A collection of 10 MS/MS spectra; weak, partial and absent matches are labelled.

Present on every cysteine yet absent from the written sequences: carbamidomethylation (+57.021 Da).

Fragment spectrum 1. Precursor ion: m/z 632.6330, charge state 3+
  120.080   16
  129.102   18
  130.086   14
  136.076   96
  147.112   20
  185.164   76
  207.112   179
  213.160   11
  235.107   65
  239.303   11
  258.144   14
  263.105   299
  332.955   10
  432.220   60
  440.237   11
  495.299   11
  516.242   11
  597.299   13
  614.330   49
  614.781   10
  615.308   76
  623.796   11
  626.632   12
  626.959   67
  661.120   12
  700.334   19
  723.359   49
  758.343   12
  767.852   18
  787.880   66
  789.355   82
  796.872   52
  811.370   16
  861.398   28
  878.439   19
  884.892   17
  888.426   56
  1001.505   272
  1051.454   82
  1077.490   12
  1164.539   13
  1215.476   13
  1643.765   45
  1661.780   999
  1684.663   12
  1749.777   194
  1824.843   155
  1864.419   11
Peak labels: -
Hits: no confident match

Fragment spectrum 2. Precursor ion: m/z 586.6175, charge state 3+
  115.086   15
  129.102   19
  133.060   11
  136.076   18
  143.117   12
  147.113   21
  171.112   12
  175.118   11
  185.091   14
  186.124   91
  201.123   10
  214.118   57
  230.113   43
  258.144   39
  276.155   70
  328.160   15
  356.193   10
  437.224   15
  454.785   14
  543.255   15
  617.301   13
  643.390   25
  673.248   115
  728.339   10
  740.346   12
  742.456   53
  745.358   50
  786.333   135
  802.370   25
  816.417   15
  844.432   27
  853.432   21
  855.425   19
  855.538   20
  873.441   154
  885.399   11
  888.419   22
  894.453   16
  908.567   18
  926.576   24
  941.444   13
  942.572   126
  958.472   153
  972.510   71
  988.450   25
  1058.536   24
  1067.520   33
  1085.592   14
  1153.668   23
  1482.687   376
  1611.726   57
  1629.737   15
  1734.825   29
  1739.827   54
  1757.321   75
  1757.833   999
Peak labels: 147.113 [y1], 276.155 [y2], 816.417 [y7], 873.441 [y8], 437.224 [y8++], 972.510 [y9], 1085.592 [y10], 673.248 [b6], 786.333 [b7], 885.399 [b8], 1482.687 [b14], 1611.726 [b15], 129.102 [y1-H2O], 258.144 [y2-H2O], 855.425 [y8-H2O], 1757.833 [precursor], 230.113 [internal GTA]
Hits:
#1 M[Oxidation]LD[Dehydrated]AEDIVGTARPDEK	15%
#2 M[Oxidation]LDAED[Dehydrated]IVGTARPDEK	15%
#3 M[Oxidation]LDAE[Dehydrated]DIVGTARPDEK	10%
#4 something unlisted	60%

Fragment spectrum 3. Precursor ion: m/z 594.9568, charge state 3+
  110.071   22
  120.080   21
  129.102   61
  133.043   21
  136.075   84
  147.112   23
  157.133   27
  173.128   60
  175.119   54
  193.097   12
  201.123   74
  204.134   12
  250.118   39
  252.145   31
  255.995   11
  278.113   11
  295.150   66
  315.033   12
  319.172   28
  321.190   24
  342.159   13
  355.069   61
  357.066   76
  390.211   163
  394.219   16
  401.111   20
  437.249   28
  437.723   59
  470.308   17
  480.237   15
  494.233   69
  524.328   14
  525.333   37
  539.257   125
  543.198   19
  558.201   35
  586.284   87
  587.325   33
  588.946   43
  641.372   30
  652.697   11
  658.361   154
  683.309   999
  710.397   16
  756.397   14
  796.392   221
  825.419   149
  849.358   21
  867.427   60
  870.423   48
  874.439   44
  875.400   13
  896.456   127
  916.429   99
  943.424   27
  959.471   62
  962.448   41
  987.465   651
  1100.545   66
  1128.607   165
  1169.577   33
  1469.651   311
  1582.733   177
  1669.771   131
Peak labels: 175.119 [y1], 319.172 [y3], 539.257 [y5], 683.309 [y7], 342.159 [y7++], 796.392 [y8], 867.427 [y9], 470.308 [b4], 641.372 [b7], 321.190 [b7++], 756.397 [b8], 916.429 [b9], 987.465 [b10], 494.233 [b10++], 1100.545 [b11], 1169.577 [b12-H2O], 959.471 [a10], 588.946 [precursor-H2O+++], 173.128 [internal IS-CO], 201.123 [internal IS], 278.113 [internal GGY], 133.043 [Imm-C(cam)], 136.075 [Imm-Y]
Hits:
#1 RISIGGGS[Formyl]CAISGGYGSR	90%
Backbone bonds with an ion: 9 of 17

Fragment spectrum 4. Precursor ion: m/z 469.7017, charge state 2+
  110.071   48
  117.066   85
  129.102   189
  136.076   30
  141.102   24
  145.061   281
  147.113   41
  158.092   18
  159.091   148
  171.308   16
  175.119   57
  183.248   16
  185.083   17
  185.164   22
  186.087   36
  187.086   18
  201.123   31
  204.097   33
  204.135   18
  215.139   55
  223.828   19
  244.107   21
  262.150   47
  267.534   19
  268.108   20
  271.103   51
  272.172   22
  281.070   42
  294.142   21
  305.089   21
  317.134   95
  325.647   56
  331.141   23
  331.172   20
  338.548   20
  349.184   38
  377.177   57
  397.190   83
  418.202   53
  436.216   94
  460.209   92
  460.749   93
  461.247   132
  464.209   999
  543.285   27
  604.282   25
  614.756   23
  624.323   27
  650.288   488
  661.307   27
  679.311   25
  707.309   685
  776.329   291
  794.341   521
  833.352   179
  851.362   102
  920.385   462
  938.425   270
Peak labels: 175.119 [y1], 262.150 [y2], 349.184 [y3], 464.209 [y4], 650.288 [y5], 325.647 [y5++], 707.309 [y6], 794.341 [y7], 851.362 [y8], 145.061 [b2], 158.092 [y1-NH3], 331.172 [y3-H2O], 317.134 [y5-NH3++], 776.329 [y7-H2O], 833.352 [y8-H2O], 271.103 [b4-H2O], 117.066 [a2], 204.097 [a3], 244.107 [internal GW], 331.141 [internal SGW], 159.091 [Imm-W]
Hits:
#1 SGSGWS[Formyl]SSR	45%
#2 SGSGWSS[Formyl]SR	40%
#3 something unlisted	15%

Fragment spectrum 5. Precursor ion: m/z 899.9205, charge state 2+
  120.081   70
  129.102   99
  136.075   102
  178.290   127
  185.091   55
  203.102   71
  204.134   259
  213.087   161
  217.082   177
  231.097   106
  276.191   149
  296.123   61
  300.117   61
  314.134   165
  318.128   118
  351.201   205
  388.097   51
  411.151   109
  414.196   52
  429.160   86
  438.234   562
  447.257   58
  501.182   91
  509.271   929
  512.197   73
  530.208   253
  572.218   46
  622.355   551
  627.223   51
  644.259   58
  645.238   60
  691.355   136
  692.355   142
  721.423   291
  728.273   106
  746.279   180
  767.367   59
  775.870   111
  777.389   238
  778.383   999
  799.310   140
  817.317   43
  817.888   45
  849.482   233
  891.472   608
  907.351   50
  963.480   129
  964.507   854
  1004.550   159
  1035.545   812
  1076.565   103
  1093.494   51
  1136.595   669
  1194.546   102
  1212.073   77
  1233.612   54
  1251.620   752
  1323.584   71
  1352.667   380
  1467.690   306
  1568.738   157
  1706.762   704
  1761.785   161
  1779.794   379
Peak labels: -
Hits: no peptide assigned

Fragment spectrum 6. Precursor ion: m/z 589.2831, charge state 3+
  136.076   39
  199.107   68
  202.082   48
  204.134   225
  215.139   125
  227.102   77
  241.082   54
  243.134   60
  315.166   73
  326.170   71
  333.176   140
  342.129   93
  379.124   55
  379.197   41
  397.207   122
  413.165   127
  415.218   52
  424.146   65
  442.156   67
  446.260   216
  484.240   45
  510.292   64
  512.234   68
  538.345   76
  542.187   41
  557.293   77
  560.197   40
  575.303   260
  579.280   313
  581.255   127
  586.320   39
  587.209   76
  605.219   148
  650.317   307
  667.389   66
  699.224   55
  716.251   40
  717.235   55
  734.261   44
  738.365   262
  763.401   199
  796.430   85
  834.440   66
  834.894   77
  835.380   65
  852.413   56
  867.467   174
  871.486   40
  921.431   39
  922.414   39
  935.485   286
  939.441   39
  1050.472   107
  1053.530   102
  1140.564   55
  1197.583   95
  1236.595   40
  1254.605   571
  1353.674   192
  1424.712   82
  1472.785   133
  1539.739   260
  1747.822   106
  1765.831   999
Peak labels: 538.345 [y4], 667.389 [y5], 796.430 [y6], 867.467 [y7], 1053.530 [y9], 1140.564 [y10], 1197.583 [y11], 1254.605 [y12], 1353.674 [y13], 1424.712 [y14], 1539.739 [y15], 834.894 [y16++], 227.102 [b2], 342.129 [b3], 413.165 [b4], 512.234 [b5], 1236.595 [y12-H2O], 199.107 [a2], 484.240 [a5], 1765.831 [precursor], 202.082 [internal GGS]
Hits:
#1 PEDAVGGSGEAEEHLIR	99%
Backbone bonds with an ion: 12 of 16
Peptide ends: one end was not made by the enzyme

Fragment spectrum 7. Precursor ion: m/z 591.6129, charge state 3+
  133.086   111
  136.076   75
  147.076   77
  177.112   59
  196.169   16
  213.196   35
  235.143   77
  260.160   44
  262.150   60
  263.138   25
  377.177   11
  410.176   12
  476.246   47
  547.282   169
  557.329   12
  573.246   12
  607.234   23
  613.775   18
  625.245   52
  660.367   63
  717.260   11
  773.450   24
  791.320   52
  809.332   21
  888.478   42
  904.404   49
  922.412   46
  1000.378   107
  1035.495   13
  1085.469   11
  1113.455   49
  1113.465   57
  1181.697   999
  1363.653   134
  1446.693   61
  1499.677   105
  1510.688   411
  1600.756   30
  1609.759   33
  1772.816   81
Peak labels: -
Hits: not identified

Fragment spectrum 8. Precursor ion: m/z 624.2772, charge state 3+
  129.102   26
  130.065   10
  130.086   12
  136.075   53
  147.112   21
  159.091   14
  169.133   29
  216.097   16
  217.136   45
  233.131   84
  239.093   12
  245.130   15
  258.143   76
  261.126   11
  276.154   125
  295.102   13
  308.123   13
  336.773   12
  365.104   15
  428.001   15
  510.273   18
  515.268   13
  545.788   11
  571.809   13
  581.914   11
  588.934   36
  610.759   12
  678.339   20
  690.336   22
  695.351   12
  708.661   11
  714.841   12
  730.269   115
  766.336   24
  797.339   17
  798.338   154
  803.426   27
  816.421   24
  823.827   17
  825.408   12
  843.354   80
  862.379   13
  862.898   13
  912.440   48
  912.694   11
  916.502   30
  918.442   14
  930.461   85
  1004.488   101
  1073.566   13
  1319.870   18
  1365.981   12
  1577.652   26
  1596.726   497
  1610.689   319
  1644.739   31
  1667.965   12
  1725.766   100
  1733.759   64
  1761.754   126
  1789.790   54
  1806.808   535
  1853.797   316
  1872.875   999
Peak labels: 147.112 [y1], 276.154 [y2], 816.421 [y7], 930.461 [y8], 515.268 [y9++], 571.809 [y10++], 1610.689 [y14], 261.126 [b2], 798.338 [b14++], 129.102 [y1-H2O], 130.086 [y1-NH3], 258.143 [y2-H2O], 797.339 [y14-NH3++], 1577.652 [b14-H2O], 233.131 [a2]
Hits:
#1 M[Oxidation]LDAEDIVNTARPDEK + a calcium ion in place of two protons (+37.947 Da) (site open)	90%

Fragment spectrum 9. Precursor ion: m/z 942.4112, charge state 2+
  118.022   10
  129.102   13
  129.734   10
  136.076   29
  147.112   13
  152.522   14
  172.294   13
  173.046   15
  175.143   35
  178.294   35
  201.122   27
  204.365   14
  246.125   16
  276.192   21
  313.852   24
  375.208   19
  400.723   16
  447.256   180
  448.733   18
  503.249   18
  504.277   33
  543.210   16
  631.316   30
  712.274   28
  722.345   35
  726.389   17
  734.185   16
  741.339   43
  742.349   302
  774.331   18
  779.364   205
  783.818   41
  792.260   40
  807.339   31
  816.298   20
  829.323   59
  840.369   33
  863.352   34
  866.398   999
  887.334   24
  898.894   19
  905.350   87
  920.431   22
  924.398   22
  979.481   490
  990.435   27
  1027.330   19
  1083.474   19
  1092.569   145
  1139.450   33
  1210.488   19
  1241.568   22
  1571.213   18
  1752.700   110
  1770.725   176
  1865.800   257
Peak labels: -
Hits: not identified

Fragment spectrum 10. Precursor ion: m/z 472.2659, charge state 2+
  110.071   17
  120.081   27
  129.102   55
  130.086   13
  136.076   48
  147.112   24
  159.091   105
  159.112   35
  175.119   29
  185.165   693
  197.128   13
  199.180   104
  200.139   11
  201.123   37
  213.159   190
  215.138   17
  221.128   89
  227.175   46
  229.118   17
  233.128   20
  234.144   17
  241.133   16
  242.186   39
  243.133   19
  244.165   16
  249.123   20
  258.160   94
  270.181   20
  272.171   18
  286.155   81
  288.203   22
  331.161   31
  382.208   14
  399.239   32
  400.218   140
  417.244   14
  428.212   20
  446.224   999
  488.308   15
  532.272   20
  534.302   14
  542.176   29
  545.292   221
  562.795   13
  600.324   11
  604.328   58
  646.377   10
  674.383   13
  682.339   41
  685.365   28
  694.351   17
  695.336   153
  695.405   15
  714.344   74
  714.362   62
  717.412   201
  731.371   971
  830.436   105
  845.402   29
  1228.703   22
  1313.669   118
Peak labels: 147.112 [y1], 234.144 [y2], 446.224 [y4], 545.292 [y5], 731.371 [y6], 830.436 [y7], 213.159 [b2], 399.239 [b3], 129.102 [y1-H2O], 130.086 [y1-NH3], 331.161 [y3-H2O], 428.212 [y4-H2O], 714.344 [y6-NH3], 185.165 [a2], 197.128 [internal VP], 258.160 [internal VW-CO], 286.155 [internal VW], 159.091 [Imm-W]
Hits:
#1 LVWVPS[Formyl]SK	85%
#2 something unlisted	15%
Backbone bonds with an ion: 6 of 7

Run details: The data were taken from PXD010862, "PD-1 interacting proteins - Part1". The sample was sourced from Mus musculus. The study identifies proteins interacting with the coinhibitory receptor PD-1 in primary mouse CD4+ effector T cells by affinity purification of endogenously Twin-Strep-tagged PD-1 followed by mass spectrometry. Cells from PD-1-OST knock-in mice and from wild-type control mice were left unstimulated or treated with pervanadate for 2, 5 or 15 min, in three independent biological replicates. Digestion enzyme: trypsin. Instrument = Orbitrap Fusion Lumos. Processing: isotope clusters collapsed and converted to charge 1; other peaks left as measured.